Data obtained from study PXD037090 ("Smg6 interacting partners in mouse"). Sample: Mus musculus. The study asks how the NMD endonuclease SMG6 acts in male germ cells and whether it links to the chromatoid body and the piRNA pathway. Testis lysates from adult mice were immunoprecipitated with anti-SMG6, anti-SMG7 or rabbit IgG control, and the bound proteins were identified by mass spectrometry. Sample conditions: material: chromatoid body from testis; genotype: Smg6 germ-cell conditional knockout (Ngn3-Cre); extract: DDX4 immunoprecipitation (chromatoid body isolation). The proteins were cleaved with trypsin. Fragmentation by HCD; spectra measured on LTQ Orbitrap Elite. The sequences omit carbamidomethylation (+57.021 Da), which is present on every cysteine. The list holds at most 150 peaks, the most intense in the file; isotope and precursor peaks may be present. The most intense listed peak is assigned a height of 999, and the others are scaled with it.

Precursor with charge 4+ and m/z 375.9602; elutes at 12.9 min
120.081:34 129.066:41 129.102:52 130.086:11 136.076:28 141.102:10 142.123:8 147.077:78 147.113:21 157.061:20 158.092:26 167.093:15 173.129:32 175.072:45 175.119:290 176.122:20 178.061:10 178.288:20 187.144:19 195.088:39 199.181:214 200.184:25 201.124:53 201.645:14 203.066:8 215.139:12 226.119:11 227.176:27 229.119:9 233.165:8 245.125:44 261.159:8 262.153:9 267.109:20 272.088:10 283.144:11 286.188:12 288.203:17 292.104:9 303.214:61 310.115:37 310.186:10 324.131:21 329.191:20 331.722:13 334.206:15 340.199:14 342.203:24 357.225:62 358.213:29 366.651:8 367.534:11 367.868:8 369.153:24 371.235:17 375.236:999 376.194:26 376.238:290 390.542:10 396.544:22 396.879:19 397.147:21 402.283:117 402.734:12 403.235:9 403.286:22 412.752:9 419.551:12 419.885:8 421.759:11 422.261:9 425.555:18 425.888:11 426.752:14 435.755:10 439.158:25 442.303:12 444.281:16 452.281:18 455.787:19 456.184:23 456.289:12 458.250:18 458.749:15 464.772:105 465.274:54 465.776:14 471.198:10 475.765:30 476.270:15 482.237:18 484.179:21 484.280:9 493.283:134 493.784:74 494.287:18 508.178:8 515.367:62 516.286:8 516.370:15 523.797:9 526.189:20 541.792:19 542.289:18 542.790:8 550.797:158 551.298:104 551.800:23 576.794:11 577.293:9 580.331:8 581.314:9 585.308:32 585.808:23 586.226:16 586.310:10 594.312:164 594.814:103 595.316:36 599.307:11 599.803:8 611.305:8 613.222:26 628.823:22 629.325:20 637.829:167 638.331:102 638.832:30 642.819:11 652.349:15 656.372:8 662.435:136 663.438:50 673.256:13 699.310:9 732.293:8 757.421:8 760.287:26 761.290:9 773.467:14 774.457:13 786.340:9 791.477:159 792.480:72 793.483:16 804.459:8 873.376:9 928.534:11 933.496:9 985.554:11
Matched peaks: 120.081 Imm-F, 147.077 internal SS-CO, 157.061 internal SS-H2O, 158.092 y1-NH3, 167.093 internal GH-CO, 173.129 internal IS-CO, 175.072 internal SS, 175.119 y1, 176.122 y1+i, 195.088 internal GH, 199.181 a2, 200.184 a2+i, 201.124 internal IS, 201.645 y3²⁺, 203.066 internal SD, 227.176 b2, 233.165 internal FI-CO, 261.159 internal FI, 267.109 internal HE, 286.188 y2-NH3, 303.214 y2, 310.115 internal DGH, 310.186 y7³⁺, 324.131 internal GHE, 329.191 y8³⁺, 331.722 y5²⁺, 367.534 y9³⁺, 367.868 y9³⁺+i, 396.544 y10³⁺, 396.879 y10³⁺+i, 397.147 internal SDGH, 402.283 y3, 403.286 y3+i, 425.555 y11³⁺, 425.888 y11³⁺+i, 439.158 internal DGHE, 464.772 y7²⁺, 465.274 y7²⁺+i, 465.776 y7²⁺+2i, 471.198 internal GHEF, 484.280 y8-H2O²⁺, 493.283 y8²⁺, 493.784 y8²⁺+i, 494.287 y8²⁺+2i, 515.367 y4, 516.370 y4+i, 541.792 y9-H2O²⁺, 542.289 y9-H2O²⁺+i, 542.790 y9-H2O²⁺+2i, 550.797 y9²⁺, 551.298 y9²⁺+i, 551.800 y9²⁺+2i, 585.308 y10-H2O²⁺, 585.808 y10-H2O²⁺+i, 586.310 y10-H2O²⁺+2i, 594.312 y10²⁺, 594.814 y10²⁺+i, 595.316 y10²⁺+2i, 628.823 y11-H2O²⁺, 629.325 y11-H2O²⁺+i, 637.829 y11²⁺, 638.331 y11²⁺+i, 638.832 y11²⁺+2i, 662.435 y5, 663.438 y5+i, 773.467 y6-H2O, 774.457 y6-NH3, 791.477 y6, 792.480 y6+i, 793.483 y6+2i, 928.534 y7, 985.554 y8
Peptide call: LISSDGHEFIVKR, secure
Calculated monoisotopic mass: 1499.8096 Da
Precursor error: +1.4 ppm
Explained intensity: 58%
Bonds covered: 11 of 12
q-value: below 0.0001
Organism: Mus musculus
Precursor neutral mass: 1499.812 Da
Residues the ladder does not order: none